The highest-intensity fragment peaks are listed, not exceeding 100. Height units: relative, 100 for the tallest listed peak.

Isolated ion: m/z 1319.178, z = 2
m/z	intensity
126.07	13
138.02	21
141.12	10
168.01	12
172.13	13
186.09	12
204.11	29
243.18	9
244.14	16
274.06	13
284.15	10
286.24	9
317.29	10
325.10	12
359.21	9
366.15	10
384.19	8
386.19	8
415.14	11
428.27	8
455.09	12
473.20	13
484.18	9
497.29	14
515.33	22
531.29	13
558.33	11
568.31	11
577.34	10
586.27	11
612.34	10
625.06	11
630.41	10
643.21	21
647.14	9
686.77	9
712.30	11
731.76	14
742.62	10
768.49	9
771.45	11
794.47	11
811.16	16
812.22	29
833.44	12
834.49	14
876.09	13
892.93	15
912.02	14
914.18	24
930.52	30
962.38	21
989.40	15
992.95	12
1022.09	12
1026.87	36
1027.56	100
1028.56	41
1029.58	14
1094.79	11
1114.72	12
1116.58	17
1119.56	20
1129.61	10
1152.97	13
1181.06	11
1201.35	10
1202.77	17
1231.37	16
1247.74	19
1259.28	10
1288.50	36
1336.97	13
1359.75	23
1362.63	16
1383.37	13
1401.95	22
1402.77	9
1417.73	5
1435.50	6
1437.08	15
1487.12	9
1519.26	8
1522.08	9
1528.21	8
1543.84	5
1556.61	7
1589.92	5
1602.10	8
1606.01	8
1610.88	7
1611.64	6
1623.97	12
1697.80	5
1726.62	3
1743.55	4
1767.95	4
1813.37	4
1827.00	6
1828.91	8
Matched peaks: 833.44: y7; 930.52: y8; 1027.56: y9; 1114.72: y10; 1288.50: y12; 1401.95: y13; 1602.10: y15; 1827.00: y18; 914.18: y18^2; 1026.87: y21^2; 244.14: b2; 473.20: b5; 586.27: b6; 643.21: b7; 811.16: b9; 1610.88: b18; 384.19: b4-18; 455.09: b5-18; 568.31: b6-18; 794.47: b9-17; 317.29: a3; 558.33: a6; 712.30: a8; 1028.56: y9 iso1; 1402.77: y13 iso1
Putative peptide: DQTGALGPAPGASILSSSPPPPSTLYR [firm]
Bond coverage: 12 of 26 | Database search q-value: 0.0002 | Protein: Neuronal tyrosine-phosphorylated phosphoinositide-3-kinase adapter 2 (Nyap2, Q8BM65) | Protein positions: 425-451 | Organism: Mus musculus | Measured neutral mass: 2636.341 Da | Residues whose order the peaks leave open: D1-Q2, T3-A5, P8-A9, P10-A12, S13-I14, P21-R27

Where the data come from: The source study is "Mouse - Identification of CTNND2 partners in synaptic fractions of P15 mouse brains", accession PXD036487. The sample derives from Mus musculus. Experimental condition: strain: Swiss; material: brain synaptic membrane fraction; time: postnatal day 15. Proteins were proteolysed with trypsin. Instrument and fragmentation method: Orbitrap Fusion, HCD. Fragments were measured at unit resolution, so match them within 0.5 m/z.